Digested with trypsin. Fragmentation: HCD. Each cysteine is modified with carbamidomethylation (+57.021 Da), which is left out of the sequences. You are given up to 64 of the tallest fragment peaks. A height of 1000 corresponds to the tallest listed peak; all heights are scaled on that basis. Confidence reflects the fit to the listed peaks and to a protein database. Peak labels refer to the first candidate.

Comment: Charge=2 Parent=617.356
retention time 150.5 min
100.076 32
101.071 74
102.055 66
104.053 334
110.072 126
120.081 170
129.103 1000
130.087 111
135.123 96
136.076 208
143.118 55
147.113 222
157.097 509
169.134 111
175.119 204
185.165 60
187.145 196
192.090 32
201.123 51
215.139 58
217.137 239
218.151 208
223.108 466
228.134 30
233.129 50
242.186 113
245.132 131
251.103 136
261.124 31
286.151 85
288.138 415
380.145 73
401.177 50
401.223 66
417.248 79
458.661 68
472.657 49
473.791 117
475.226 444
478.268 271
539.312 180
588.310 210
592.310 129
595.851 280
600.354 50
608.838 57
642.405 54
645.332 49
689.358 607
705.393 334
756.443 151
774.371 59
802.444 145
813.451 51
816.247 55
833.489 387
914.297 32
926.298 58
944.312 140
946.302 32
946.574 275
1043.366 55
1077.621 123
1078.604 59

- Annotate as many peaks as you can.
  104.053 [immonium M] | 129.103 [a1] | 130.087 [y1-NH3] | 136.076 [immonium Y] | 147.113 [y1] | 157.097 [b1] | 201.123 [y2-NH3] | 217.137 [ML-CO internal] | 218.151 [y2] | 228.134 [LN internal] | 233.129 [PY-CO internal] | 242.186 [LK internal] | 245.132 [ML internal] | 261.124 [PY internal] | 288.138 [b2] | 401.223 [b3] | 417.248 [y7^2] | 473.791 [y8^2] | 478.268 [y4] | 539.312 [y9^2] | 592.310 [y5] | 608.838 [prec-NH3^2] | 642.405 [b5] | 705.393 [y6] | 756.443 [b6] | 833.489 [y7] | 946.574 [y8] | 1077.621 [y9]

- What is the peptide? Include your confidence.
  #1 [+43.0058]-IMLKLNPYAK, probability 0.99

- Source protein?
  Large ribosomal subunit protein uL4 (RPL4, P36578), residues 324 to 333.